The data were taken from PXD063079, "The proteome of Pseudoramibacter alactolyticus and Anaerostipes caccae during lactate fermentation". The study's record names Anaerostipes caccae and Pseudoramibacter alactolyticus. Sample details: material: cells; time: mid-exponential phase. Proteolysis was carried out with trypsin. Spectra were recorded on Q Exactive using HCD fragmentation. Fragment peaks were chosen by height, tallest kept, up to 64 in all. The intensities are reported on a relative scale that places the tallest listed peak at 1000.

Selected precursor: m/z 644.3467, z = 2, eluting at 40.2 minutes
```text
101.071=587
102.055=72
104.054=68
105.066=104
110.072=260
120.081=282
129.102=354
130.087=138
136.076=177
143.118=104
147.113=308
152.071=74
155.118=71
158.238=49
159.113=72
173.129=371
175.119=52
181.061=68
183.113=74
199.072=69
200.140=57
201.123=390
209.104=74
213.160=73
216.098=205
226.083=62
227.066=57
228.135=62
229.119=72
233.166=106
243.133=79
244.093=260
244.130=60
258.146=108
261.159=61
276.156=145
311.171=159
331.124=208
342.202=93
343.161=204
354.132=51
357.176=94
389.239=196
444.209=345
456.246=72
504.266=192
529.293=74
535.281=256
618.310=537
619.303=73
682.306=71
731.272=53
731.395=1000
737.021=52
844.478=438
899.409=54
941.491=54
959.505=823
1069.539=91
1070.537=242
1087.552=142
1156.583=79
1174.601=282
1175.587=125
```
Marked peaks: 147.113 y1+, 276.156 y2+, 389.239 y3+, 504.266 y4+, 618.310 y5+, 731.395 y6+, 844.478 y7+, 959.505 y8+, 1174.601 y10+, 201.123 b2+, 444.209 b4+, 129.102 y1-H2O+, 130.087 y1-NH3+, 258.146 y2-H2O+, 941.491 y8-H2O+, 1070.537 y9-NH3+, 535.281 y9-H2O++, 1156.583 y10-H2O+, 183.113 b2-H2O+, 311.171 b3-H2O+, 173.129 a2+, 200.140 internal-LN-CO, 216.098 internal-SQ, 228.135 internal-LN, 229.119 internal-DI, 243.133 internal-LE, 244.093 internal-QD, 331.124 internal-SQD, 342.202 internal-DIL, 343.161 internal-LND, 357.176 internal-QDI, 456.246 internal-DILN, 101.071 Imm-Q, 102.055 Imm-E
Candidate sequences:
1) LSQDILNDLEK, 99%
Modified residues: none
Molecular formula: C55H94N14O21
Cleavages seen: 10 of 10
Protein match: Intein C-terminal splicing region (ANACAC_02886, B0MHC4)
Species: Anaerostipes caccae
Residues the ladder does not order: none